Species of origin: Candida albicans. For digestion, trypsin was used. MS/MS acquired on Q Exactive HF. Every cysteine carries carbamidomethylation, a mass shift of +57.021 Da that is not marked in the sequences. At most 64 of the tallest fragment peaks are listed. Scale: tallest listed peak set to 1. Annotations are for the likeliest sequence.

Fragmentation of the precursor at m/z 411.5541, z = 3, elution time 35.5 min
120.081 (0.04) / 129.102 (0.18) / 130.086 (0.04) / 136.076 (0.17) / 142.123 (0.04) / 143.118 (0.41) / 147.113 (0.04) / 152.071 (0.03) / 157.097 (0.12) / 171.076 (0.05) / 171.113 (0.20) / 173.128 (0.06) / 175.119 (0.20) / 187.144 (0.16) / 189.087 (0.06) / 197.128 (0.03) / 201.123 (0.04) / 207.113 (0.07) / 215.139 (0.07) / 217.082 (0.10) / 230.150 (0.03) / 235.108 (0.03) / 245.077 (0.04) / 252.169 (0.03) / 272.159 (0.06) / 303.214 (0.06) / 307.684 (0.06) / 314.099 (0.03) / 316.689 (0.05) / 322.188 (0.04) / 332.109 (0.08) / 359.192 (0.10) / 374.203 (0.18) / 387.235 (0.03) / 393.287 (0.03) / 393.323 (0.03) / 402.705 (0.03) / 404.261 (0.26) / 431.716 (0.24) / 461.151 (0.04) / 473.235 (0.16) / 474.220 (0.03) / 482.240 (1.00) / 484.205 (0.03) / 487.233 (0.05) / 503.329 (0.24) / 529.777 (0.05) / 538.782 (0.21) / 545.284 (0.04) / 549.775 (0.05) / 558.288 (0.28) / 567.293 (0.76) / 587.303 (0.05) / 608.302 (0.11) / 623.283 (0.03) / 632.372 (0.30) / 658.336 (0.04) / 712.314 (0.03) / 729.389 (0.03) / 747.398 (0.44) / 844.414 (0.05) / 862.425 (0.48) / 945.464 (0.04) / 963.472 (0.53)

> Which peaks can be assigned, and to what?
482.240	y8 2+
567.293	y10 2+
963.472	y8
862.425	y7
747.398	y6
143.118	int. GL-CO
632.372	y5
558.288	y10-H2O 2+
404.261	y3
503.329	y4
431.716	y7 2+
538.782	y9 2+
175.119	y1
171.113	int. GL
374.203	y6 2+
129.102	a2
187.144	int. LT-CO
473.235	y8-H2O 2+
157.097	b2
217.082	int. TD
332.109	int. TDD
215.139	int. LT
303.214	y2
307.684	y5-H2O 2+
189.087	int. TD-CO
173.128	int. VT-CO
272.159	int. GLT
316.689	y5 2+
844.414	y7-H2O
529.777	b10 2+
201.123	int. VT
945.464	y8-H2O
461.151	int. TDDE
245.077	int. DE
230.150	int. TK
197.128	int. LT-H2O
387.235	y3-NH3
252.169	y4 2+
729.389	y6-H2O
712.314	b7-H2O
314.099	int. TDD-H2O

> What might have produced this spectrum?
VGLTDDEVTKR (99%)

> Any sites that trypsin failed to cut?
1, C-terminal to K10.

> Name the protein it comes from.
Plasma membrane ATPase 1 (PMA1, P28877), residues 63 to 73; it is shared, with other genes numbering 1.

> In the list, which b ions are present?
b2 and b10.

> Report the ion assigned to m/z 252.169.
The ion y4 2+ gives the peak at m/z 252.169; it corresponds to the last 4 residues (VTKR), charge 2+.